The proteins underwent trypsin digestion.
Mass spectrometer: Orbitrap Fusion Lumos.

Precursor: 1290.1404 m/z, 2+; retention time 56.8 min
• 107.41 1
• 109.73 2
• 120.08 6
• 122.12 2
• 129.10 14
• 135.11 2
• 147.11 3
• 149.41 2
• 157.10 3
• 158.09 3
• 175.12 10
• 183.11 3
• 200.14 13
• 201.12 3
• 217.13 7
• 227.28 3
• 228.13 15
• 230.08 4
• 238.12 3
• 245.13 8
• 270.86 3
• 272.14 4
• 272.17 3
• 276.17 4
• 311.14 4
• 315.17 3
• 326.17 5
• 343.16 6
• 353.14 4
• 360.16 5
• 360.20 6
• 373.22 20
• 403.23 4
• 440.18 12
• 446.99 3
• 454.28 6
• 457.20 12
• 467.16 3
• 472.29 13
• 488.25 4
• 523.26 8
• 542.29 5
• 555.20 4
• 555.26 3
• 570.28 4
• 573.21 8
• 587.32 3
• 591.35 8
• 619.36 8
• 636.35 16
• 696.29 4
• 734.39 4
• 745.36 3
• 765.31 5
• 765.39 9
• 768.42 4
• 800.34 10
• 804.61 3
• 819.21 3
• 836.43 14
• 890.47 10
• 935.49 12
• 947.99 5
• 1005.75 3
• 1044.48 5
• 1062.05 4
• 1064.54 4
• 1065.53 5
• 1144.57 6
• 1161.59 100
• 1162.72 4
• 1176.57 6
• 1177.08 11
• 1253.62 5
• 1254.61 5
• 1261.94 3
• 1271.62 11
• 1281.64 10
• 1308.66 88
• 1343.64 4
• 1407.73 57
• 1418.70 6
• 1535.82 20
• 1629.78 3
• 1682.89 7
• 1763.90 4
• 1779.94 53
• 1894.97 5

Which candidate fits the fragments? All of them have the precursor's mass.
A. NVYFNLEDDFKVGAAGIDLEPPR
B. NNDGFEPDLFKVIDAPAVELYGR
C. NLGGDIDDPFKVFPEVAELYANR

C. Count the b and y ions that match: 2 for A, 2 for B and 26 for C.

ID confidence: 99%
Identified fragments: 120.08 (F immonium) | 158.09 (y1-17) | 175.12 (y1) | 200.14 (a2) | 217.13 (int PF-28) | 228.13 (b2) | 230.08 (int GGD) | 245.13 (int PF) | 272.14 (y2-17) | 276.17 (int FK) | 326.17 (int PEV) | 343.16 (int LGGD) | 360.16 (int DPF) | 360.20 (y3) | 373.22 (int PFK) | 440.18 (b5-17) | 457.20 (b5) | 472.29 (int PFKV) | 488.25 (int DPFK) | 523.26 (y4) | 542.29 (a6) | 570.28 (b6) | 619.36 (int PFKVF) | 636.35 (y5) | 765.39 (y6) | 768.42 (y13(2+)) | 800.34 (b8) | 836.43 (y7) | 890.47 (y15(2+)) | 935.49 (y8) | 947.99 (y16(2+)) | 1062.05 (y18(2+)) | 1064.54 (y9) | 1144.57 (y10-17) | 1161.59 (y10) | 1176.57 (y21(2+)) | 1177.08 (y21(2+) iso1) | 1253.62 (b12-18) | 1254.61 (b12-17) | 1271.62 (b12) | 1281.64 (precursor-17(2+)) | 1308.66 (y11) | 1407.73 (y12) | 1418.70 (b13) | 1535.82 (y13) | 1682.89 (y14) | 1779.94 (y15) | 1894.97 (y16)